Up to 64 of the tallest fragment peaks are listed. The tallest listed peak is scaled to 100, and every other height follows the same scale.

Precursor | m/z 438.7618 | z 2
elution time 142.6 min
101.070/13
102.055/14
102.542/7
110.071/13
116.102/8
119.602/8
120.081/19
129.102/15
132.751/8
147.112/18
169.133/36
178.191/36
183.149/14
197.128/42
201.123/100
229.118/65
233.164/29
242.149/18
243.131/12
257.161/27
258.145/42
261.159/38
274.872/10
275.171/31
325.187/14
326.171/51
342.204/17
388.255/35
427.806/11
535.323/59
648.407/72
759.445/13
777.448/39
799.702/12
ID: VEIFLQK
Match confidence: 0.99
Competing matches: n/a
PTMs: none; Chemical formula: C42H69N9O11; Calculated mass: 875.5117 Da; Precursor error: -3.0 ppm; Matched intensity: 71%; Cleavages seen: 6 of 6; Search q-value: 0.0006; Protein: Zinc transporter ZIP12 (SLC39A12, Q504Y0); Protein positions: 317-323; Measured neutral mass: 875.509 Da; Specificity: one end was not made by the enzyme
Explained peaks: [(147.112, "y1"), (275.171, "y2"), (388.255, "y3"), (535.323, "y4"), (648.407, "y5"), (777.448, "y6"), (229.118, "b2"), (342.204, "b3"), (129.102, "y1-H2O"), (257.161, "y2-H2O"), (258.145, "y2-NH3"), (759.445, "y6-H2O"), (201.123, "a2"), (233.164, "internal IF-CO"), (242.149, "internal LQ"), (243.131, "internal EI"), (261.159, "internal IF"), (101.070, "immonium Q"), (102.055, "immonium E"), (120.081, "immonium F")]

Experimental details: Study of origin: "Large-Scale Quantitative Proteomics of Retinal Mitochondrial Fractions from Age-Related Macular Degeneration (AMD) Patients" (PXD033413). Organism(s): Homo sapiens. Sample details: material: retinal pigment epithelium, organelle-enriched fraction; clinical group: early AMD (Minnesota Grading System stage 2). Enzymatic digestion was performed using trypsin. The data come from Orbitrap Fusion Lumos.